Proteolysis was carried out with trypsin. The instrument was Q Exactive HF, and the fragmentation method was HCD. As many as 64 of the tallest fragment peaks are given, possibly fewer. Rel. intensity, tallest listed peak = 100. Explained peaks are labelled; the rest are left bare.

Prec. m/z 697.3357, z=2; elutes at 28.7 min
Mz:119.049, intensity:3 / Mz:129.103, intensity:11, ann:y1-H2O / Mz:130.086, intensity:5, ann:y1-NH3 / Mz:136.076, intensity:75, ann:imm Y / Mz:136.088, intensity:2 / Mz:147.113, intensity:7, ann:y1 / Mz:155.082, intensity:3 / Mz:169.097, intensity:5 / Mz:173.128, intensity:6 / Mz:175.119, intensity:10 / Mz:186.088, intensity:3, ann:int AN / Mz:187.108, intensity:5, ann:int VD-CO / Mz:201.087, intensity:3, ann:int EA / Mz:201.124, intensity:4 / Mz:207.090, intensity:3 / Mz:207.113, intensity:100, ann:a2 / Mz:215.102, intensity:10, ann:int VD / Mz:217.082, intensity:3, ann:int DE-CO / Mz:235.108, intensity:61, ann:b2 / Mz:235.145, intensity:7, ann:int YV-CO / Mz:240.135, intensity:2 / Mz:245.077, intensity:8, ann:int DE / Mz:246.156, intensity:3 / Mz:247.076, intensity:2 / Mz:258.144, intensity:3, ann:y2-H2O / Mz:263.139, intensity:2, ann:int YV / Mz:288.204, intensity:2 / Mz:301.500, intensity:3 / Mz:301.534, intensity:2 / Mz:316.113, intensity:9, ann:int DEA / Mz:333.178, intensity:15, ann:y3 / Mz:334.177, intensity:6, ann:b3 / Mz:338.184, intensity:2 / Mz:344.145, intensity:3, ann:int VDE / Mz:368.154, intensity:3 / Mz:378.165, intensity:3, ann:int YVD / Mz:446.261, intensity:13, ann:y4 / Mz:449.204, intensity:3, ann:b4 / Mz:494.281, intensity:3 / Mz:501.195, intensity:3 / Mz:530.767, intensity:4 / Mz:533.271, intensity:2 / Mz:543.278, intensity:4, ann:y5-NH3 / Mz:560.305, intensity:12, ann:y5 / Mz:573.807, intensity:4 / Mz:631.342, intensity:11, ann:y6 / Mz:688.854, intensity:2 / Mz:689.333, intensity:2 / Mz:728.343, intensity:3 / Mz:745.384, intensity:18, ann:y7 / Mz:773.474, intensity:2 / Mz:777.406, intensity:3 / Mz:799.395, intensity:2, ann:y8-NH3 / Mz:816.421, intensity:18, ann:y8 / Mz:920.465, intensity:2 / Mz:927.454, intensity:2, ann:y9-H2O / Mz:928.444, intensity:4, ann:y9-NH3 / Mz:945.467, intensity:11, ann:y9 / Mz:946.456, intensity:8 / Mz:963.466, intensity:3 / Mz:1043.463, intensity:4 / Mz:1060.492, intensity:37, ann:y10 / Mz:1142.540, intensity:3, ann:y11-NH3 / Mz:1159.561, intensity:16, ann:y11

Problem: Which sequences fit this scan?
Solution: AYVDEANANLGEK
Match confidence: secure